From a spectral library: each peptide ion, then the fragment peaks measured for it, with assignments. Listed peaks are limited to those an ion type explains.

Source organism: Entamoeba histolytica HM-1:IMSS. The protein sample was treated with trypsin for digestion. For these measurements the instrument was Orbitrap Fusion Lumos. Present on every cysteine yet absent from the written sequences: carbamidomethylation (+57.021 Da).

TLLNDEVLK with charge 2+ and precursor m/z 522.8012
129.1022	10	y1-H2O
130.0862	5	y1-NH3
147.1128	9	y1
187.1440	100	a2
197.1284	2	b2-H2O
215.1391	26	b2
228.1342	3	internal LN
230.0772	3	internal ND
245.0770	2	internal DE
260.1969	8	y2
343.1616	3	internal LND
344.1447	4	internal DEV
359.1198	7	internal NDE
359.2652	5	y3
458.1884	7	internal NDEV
472.2042	7	internal LNDE
488.3083	4	y4
603.3348	6	y5
700.3489	3	y6-NH3
717.3768	20	y6
830.4603	47	y7
943.5461	2	y8
Confidence in the match: 99%

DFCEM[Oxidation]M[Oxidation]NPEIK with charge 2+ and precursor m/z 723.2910
227.1028	15	internal PE
235.1077	100	a2
260.1968	31	y2
262.0858	17	internal M[Oxidation]N
263.1027	18	b2
290.0802	14	internal CE
423.1337	12	b3
437.1169	9	internal CEM[Oxidation]
486.2924	55	y4
560.2426	11	y9-CH4SO^2
592.2433	11	y9^2
600.3339	15	y5
747.3687	16	y6
830.4073	22	y7-CH4SO
894.4032	19	y7
959.4486	29	y8-CH4SO
1023.4463	16	y8
1119.4792	21	y9-CH4SO
1183.4753	13	y9
Confidence in the match: 99%